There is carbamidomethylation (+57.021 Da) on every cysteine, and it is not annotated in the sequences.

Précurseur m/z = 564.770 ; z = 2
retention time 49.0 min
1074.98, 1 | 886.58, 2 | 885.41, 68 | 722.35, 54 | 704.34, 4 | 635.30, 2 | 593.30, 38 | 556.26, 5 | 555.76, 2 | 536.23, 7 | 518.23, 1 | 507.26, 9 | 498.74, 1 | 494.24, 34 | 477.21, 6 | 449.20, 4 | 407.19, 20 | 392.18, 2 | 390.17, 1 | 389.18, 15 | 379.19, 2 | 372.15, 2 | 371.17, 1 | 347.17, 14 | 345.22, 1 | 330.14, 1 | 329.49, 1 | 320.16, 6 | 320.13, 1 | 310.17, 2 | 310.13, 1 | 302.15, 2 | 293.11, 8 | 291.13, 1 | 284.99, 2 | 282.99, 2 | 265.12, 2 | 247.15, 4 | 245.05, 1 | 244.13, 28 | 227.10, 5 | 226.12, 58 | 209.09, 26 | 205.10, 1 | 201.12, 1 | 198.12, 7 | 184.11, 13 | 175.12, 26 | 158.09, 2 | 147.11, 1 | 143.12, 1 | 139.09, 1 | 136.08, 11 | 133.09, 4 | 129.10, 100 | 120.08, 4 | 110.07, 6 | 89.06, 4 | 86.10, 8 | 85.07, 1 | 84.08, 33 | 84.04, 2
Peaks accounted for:
y1	175.12
y3	347.17
y4	494.24
y5	593.30
y6	722.35
y7	885.41
y8^2	507.26
b2	244.13
b3	407.19
b4	536.23
b5	635.30
y1-NH3	158.09
y3-NH3	330.14
y4-NH3	477.21
y6-H2O	704.34
y8-NH3^2	498.74
b2-H2O	226.12
b2-NH3	227.10
b3-H2O	389.18
b4-H2O	518.23
a3	379.19
precursor-H2O^2	555.76
precursor-NH3^2	556.26
int(FG)	205.10
int(VF)	247.15
int(YE-CO)	265.12
int(YE)	293.11
int(FGD)	320.13
int(YEV)	392.18
E-H2O immonium	84.04
K-NH3 immonium	84.08
F immonium	120.08
Y immonium	136.08
Best candidate: DKYEVFGDR
Confidence in the match: 99%
Chemical formula: C50H73N13O17; Explained intensity: 70%; Source protein: Acetyl-coenzyme A carboxylase carboxyl transferase subunit alpha (accA, O25283); Protein positions: 75-83; Species: Helicobacter pylori; Observed mass: 1127.525 Da; Residues whose order the peaks leave open: G7-D8

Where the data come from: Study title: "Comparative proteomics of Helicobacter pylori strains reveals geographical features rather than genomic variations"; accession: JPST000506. Enzyme: trypsin.